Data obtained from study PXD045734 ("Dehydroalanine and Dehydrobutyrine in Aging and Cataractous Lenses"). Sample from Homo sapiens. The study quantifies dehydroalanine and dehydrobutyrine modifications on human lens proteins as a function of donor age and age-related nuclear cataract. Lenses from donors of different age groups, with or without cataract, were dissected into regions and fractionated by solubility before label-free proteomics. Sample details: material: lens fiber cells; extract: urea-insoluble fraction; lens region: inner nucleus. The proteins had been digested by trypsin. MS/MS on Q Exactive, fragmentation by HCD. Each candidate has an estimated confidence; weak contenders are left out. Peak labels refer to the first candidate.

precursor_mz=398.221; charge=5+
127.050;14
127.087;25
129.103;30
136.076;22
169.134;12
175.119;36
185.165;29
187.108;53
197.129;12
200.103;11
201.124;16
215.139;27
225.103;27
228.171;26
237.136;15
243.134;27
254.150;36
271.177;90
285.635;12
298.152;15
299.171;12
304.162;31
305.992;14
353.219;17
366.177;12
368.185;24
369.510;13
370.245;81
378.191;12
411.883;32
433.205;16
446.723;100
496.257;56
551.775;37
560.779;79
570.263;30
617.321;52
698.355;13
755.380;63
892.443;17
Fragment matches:
175.119,y1
304.162,y2
433.205,y3
570.263,y4
285.635,y4^2
698.355,y5
755.380,y6
378.191,y6^2
892.443,y7
446.723,y7^2
298.152,y7^3
496.257,y8^2
560.779,y9^2
617.321,y10^2
411.883,y10^3
271.177,b2
370.245,b3
551.775,y9-H2O^2
254.150,b2-NH3
127.087,b2-H2O^2
353.219,b3-NH3
215.139,int. IE-CO
237.136,int. VH
243.134,int. IE
366.177,int. EVH
Interpretation: VK(carb)VLGDVIEVHGKHEER
Posterior probability: 45%
Other contenders: (carb)-VKVLGDVIEVHGKHEER [45%]
From protein: Alpha-crystallin B chain (CRYAB, P02511)
Precursor neutral mass: 1986.069 Da